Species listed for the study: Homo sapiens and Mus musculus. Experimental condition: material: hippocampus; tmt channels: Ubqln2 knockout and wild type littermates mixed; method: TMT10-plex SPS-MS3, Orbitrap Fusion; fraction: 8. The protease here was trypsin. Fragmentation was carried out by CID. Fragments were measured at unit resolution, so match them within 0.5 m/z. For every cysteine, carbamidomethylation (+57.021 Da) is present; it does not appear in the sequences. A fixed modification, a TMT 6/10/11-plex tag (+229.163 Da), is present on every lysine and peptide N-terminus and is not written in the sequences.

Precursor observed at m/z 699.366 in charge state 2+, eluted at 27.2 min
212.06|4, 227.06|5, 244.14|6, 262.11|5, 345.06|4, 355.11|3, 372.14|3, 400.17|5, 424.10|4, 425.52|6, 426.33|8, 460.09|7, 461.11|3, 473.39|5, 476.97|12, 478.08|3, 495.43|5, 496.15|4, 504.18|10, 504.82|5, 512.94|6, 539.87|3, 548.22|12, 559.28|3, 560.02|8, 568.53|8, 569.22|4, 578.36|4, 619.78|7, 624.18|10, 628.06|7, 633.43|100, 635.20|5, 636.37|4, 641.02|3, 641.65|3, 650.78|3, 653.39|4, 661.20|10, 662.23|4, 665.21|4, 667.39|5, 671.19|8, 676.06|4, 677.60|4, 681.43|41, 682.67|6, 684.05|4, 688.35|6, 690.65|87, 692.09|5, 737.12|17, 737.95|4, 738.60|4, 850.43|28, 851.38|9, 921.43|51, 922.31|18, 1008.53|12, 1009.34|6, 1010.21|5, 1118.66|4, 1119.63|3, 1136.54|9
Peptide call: HQELLASQEN
Confidence: 99%
Elemental formula: C56[13C]4H97N16[15N]O21
Monoisotopic mass: 1396.7149 Da
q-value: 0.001
Source protein: Nesprin-1 (Syne1, Q6ZWR6)
Organism: Mus musculus
Observed mass: 1396.717 Da
Residues the ladder does not order: H1-E3
Ions assigned:
y2 262.11
y4 476.97
y5 548.22
y6 661.20
b3 624.18
b4 737.12
b5 850.43
b6 921.43
b7 1008.53
b8 1136.54
b9++ 633.43
y3-H2O 372.14
y4-NH3 460.09
b8-H2O 1118.66
precursor-H2O++ 690.65
y6 isotope 662.23
b4 isotope 737.95
b5 isotope 851.38
b6 isotope 922.31
b7 isotope 1009.34